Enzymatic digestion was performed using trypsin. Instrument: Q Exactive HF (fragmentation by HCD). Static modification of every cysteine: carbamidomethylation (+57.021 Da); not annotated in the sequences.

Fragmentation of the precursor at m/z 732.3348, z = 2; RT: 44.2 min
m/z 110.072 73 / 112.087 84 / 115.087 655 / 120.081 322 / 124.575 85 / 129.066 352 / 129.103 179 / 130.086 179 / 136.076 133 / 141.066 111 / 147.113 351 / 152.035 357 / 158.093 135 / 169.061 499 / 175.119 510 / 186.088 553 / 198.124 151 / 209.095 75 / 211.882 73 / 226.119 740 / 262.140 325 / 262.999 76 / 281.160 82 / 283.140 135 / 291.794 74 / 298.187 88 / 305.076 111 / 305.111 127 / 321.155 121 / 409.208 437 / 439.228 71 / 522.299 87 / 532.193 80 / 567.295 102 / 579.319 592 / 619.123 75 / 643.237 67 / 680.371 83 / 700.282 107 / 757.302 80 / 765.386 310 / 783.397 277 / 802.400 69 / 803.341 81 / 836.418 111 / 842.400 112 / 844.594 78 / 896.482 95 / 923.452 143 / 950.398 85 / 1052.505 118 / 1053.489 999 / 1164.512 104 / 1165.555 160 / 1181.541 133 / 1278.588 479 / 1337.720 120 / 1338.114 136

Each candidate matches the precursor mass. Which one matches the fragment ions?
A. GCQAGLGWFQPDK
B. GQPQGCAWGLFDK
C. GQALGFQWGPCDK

B (GQPQGCAWGLFDK). Matched fragment ions of the b and y series: 2 for A, 12 for B and 4 for C.

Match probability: 90%
Ion assignments:
| m/z | ion |
|---|---|
| 147.113 | y1 |
| 262.140 | y2 |
| 409.208 | y3 |
| 522.299 | y4 |
| 579.319 | y5 |
| 765.386 | y6 |
| 836.418 | y7 |
| 1053.489 | y9 |
| 1181.541 | y10 |
| 1278.588 | y11 |
| 186.088 | b2 |
| 283.140 | b3 |
| 129.103 | y1-H2O |
| 130.086 | y1-NH3 |
| 1164.512 | y10-NH3 |
| 169.061 | b2-NH3 |
| 158.093 | a2 |
| 198.124 | internal-QP-CO |
| 226.119 | internal-QP |
| 120.081 | imm. F |